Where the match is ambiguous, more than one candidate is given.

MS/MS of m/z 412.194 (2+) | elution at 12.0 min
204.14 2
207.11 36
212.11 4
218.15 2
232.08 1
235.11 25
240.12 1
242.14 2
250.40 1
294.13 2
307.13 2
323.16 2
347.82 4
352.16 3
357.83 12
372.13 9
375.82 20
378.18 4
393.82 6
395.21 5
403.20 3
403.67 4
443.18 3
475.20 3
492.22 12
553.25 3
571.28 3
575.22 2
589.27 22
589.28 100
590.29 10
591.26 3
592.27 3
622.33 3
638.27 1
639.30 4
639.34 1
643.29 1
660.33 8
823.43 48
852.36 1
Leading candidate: YAPNC(+57.02)AK, probability 0.85
Modified residues: carbamidomethylation on C5
Elemental formula: C35H54N10O11S
Monoisotopic mass: 822.3694 Da
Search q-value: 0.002
Measured neutral mass: 822.373 Da
Order not fixed by the main ion series: Y1-A2, A6-K7
Marked peaks:
* 218.15 = y_2
* 378.18 = y_3
* 492.22 = y_4
* 589.28 = y_5
* 235.11 = b_2
* 475.20 = y_4-NH3
* 643.29 = y_6-NH3
* 207.11 = a_2
* 403.67 = prec-NH3^2+
* 372.13 = internal-PNC(+57.02)

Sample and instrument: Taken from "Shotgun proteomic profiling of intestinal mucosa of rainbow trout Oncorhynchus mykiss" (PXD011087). The material is from Oncorhynchus mykiss. The sample: material: posterior intestinal mucosa; treatment: mock exposure (sterile tryptic soya broth); time: 3 days post exposure; extract: FASP tryptic digest. Cleavage enzyme: trypsin. Acquired on TripleTOF 5600.